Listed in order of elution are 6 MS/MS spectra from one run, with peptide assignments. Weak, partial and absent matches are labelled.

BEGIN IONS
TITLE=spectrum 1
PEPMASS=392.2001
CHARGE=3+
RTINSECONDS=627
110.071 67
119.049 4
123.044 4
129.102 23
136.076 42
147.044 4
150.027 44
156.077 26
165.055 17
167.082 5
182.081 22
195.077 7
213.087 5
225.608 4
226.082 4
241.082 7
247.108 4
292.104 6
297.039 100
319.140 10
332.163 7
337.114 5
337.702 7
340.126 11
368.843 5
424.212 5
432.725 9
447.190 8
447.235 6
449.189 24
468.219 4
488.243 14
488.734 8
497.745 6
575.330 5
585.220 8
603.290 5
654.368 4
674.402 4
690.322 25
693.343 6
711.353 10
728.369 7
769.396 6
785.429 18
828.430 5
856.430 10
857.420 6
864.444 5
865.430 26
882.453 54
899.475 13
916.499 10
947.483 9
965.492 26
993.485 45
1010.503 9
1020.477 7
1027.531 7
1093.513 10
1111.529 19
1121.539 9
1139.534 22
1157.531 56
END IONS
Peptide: EENQVKKYH (99%)
Peak assignments: Imm-H (110.071), Imm-Y (136.076), y1 (156.077), b2-H2O (241.082), y2 (319.140), y5^2 (337.702), y3 (447.235), y4 (575.330), y5 (674.402), y6-NH3 (785.429), y7-NH3 (899.475), y7 (916.499), y8-H2O (1027.531)

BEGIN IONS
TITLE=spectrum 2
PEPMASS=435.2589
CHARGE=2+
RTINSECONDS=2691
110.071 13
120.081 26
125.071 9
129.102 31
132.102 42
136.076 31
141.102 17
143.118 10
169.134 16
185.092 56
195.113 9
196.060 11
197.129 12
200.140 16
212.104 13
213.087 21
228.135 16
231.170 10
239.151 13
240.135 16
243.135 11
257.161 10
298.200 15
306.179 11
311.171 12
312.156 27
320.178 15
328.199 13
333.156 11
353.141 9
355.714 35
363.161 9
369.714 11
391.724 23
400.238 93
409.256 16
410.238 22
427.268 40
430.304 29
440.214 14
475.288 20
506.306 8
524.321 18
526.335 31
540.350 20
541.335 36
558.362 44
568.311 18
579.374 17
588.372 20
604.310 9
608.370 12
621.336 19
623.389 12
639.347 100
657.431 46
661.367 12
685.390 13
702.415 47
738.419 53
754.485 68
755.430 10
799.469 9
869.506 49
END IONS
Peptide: DPVQKAVL (50%); else DPVQKAVI (50%)
I/L variants: identical fragment masses.
Peak assignments for the first candidate: y1 (132.102), PV-CO internal (169.134), a2 (185.092), PV internal (197.129), KA internal (200.140), b2 (213.087), VQ internal (228.135), y2 (231.170), QK internal (257.161), b6-H2O^2 (311.171), b3 (312.156), b6^2 (320.178), QKA internal (328.199), b7^2 (369.714), VQKA internal (427.268), y4 (430.304), b4 (440.214), PVQKA internal (524.321), y5-NH3 (541.335), y5 (558.362), b5 (568.311), b6-H2O (621.336), PVQKAV internal (623.389), b6 (639.347), y6 (657.431), b7 (738.419), y7 (754.485), prec (869.506)

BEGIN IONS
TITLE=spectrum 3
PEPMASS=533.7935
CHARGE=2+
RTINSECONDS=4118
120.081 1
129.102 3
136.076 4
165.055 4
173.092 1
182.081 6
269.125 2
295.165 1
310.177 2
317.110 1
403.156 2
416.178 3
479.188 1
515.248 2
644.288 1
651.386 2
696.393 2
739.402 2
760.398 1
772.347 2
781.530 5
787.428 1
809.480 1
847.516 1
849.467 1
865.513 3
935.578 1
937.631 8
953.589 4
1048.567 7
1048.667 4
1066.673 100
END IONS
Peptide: QEISSLVKY (90%)
Peak assignments: Imm-Y (136.076), y1 (182.081), y2 (310.177), y6 (696.393), b7-H2O (739.402), y7 (809.480)

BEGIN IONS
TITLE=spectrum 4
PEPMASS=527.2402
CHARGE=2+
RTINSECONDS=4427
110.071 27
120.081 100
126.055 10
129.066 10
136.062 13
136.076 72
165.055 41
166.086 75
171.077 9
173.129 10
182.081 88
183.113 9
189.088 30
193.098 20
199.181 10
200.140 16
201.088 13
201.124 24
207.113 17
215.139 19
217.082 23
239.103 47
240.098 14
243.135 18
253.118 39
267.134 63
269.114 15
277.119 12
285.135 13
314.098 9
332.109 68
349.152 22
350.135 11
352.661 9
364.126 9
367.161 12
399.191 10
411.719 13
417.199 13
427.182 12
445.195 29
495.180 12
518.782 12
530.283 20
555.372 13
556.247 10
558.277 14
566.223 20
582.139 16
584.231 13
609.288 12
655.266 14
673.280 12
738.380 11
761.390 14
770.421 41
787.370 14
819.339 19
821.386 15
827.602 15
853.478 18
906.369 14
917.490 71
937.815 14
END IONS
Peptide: SEDLLEQGY (99%)
Peak assignments: Imm-Y (136.076), y1 (182.081), a2 (189.088), b2 (217.082), y2 (239.103), b3-H2O (314.098), b3 (332.109), y3-H2O (349.152), y3-NH3 (350.135), y3 (367.161), a4 (417.199), b4-H2O (427.182), b4 (445.195), a5 (530.283), b5 (558.277), y5 (609.288)

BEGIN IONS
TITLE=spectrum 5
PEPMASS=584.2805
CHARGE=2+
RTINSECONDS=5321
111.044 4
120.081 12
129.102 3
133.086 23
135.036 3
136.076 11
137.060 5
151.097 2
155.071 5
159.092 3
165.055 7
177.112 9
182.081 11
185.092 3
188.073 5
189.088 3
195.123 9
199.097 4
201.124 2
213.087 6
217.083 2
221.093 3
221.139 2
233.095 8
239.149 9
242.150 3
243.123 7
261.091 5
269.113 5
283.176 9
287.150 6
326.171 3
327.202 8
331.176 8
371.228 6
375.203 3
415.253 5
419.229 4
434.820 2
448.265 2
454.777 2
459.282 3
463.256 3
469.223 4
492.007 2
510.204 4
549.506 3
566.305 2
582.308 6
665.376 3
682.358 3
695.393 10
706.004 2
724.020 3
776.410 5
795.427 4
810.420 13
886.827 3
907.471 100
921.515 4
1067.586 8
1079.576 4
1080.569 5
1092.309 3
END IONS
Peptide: MEPDIIRMY (99%)
Peak assignments: Imm-Y (136.076), y1 (182.081), a2 (233.095), b2 (261.091), PDI internal (326.171), y3 (469.223), y4 (582.308), y5 (695.393), y6 (810.420), y7 (907.471)

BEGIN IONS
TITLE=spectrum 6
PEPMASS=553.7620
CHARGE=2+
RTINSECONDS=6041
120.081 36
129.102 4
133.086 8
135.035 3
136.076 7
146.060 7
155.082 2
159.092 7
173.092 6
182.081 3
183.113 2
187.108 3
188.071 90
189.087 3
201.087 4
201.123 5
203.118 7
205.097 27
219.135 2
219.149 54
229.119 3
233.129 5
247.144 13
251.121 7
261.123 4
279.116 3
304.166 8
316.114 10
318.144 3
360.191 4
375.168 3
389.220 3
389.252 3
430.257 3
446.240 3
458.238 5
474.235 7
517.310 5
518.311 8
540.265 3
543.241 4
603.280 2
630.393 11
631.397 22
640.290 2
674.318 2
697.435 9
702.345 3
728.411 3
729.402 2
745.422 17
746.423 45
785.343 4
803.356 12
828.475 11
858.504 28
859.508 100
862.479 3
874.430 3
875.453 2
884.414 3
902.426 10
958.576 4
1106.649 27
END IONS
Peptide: AEDLGGPYVW (90%)
Peak assignments: Imm-Y (136.076), Imm-W (159.092), a2 (173.092), b2 (201.087), y1 (205.097), y2 (304.166), b3 (316.114), b6 (543.241), b7 (640.290), b8-H2O (785.343), b8 (803.356), a9 (874.430), b9-H2O (884.414), b9 (902.426)
Likely interfering peptide: FVIDLQTRL, charge 2, m/z 552.83; its peaks: b2 (247.144), y3 (389.252), y4 (517.310), y5 (630.393), y6 (745.422), y7 (858.504)

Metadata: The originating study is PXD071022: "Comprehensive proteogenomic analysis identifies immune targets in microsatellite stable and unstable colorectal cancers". Species of origin: Homo sapiens. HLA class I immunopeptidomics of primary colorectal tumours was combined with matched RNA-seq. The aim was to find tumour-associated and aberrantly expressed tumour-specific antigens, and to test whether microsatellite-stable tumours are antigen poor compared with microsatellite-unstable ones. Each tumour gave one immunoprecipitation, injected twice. No protease digestion was performed before the peptides were measured. Measurements were performed with Orbitrap Ascend as the instrument.